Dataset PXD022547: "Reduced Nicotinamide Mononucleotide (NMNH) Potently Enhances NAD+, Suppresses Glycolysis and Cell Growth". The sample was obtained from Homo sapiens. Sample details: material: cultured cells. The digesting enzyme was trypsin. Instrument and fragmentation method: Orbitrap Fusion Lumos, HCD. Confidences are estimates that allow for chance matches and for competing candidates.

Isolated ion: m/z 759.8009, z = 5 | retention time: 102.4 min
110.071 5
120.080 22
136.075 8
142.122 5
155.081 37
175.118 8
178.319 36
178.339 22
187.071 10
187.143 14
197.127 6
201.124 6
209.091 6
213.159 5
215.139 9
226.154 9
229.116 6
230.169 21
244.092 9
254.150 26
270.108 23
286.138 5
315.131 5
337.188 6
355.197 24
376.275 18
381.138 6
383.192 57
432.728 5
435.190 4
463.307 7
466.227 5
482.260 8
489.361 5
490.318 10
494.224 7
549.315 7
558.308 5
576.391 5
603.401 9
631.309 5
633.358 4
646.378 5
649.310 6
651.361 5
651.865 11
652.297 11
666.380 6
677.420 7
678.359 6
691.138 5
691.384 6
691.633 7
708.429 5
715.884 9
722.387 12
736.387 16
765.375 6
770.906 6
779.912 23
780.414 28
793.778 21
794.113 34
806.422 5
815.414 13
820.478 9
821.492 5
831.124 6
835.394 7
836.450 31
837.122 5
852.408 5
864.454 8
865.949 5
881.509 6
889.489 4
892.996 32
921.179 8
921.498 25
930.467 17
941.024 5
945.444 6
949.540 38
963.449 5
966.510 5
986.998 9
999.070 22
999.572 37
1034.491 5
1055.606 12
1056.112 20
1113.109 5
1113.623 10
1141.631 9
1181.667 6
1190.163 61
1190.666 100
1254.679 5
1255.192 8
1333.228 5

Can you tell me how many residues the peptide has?
32 residues long.

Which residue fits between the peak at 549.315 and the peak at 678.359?
The gap amounts to 129.044; the matching residue is glutamate (E) at residue mass 129.043.

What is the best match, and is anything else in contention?
ITFTGEADQAPGVEPGDIVLLLQEK[+229.1629]EHEVFQR
Probability correct: 99%

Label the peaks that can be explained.
1190.666 y18 2+ isotope | 1190.163 y18 2+ | 383.192 int PGVE | 949.540 y13 2+ | 999.572 y14 2+ isotope | 794.113 y18 3+ isotope | 892.996 y12 2+ | 836.450 y11 2+ | 780.414 y10 2+ isotope | 254.150 int PGV | 779.912 y10 2+ | 270.108 int PGD | 120.080 immonium F | 999.070 y14 2+ | 793.778 y18 3+ | 230.169 whole tag | 1056.112 y15 2+ isotope | 187.143 a2 | 815.414 y6 | 1055.606 y15 2+ | 715.884 y9 2+ | 215.139 b2 | 1141.631 y17 2+ | 921.179 y22 3+ | 482.260 int PGDIV | 175.118 y1 | 835.394 b8 | 549.315 y4 | 945.444 b9-H2O | 666.380 y14 3+ | 197.127 b2-H2O | 649.310 b6 | 1181.667 y18-NH3 2+ | 678.359 y5 | 770.906 y10-H2O 2+ | 631.309 b6-H2O | 286.138 int GVE | 651.361 y8 2+ | 941.024 y13-NH3 2+ | 110.071 immonium H | 1254.679 y19 2+ | 1113.109 y16 2+ | 315.131 int ADQ | 963.449 b9 | 1034.491 b10 | 633.358 y13 3+ | 435.190 int FTGE